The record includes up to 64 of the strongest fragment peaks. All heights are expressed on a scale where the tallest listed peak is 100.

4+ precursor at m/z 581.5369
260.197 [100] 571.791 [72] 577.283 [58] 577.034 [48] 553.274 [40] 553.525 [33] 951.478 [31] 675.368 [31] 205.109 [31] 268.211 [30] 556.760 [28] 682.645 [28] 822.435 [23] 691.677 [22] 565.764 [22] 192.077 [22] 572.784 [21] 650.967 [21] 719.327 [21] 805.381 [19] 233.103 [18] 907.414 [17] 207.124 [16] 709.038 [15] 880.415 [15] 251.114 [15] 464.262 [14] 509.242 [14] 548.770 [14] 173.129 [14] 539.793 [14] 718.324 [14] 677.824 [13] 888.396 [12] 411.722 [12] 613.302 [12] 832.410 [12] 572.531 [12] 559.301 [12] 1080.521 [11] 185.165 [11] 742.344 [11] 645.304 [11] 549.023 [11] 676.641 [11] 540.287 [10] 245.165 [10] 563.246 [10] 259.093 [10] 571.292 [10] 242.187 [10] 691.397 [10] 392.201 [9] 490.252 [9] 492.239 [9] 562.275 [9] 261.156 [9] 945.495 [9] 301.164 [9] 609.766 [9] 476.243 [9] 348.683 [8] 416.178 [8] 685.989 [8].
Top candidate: [+42.0106]-AHGIGVHSAEEIEEFGKDDLK (confidence 35%)
Annotation: 260.197 (y2); 577.283 (precursor-NH3^4); 577.034 (precursor-H2O^4); 553.274 (y20^4); 553.525 (y20^4+i); 951.478 (y8); 675.368 (y6); 556.760 (b11-H2O^2); 822.435 (y7); 691.677 (y19^3); 565.764 (b11^2); 805.381 (y14^2); 233.103 (b2-H2O); 251.114 (b2); 677.824 (b13-H2O^2); 411.722 (y7^2); 613.302 (b12-H2O^2); 559.301 (b6-H2O); 1080.521 (y9); 742.344 (b14-H2O^2); 259.093 (int EE); 242.187 (y2-H2O); 392.201 (b8-H2O^2); 490.252 (y4); 492.239 (b10-H2O^2); 301.164 (y5-NH3^2); 476.243 (y8^2); 348.683 (b7-H2O^2); 416.178 (int GKDD)

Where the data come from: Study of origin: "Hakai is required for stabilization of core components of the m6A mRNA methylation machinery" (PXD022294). Taxon: Drosophila melanogaster. The sample: strain: S2R+; material: cells; silac mix: Hakai knockdown (heavy) vs lacZ control knockdown (light), forward. The proteins were cleaved with trypsin. Instrument: Q Exactive Plus; fragmentation: HCD.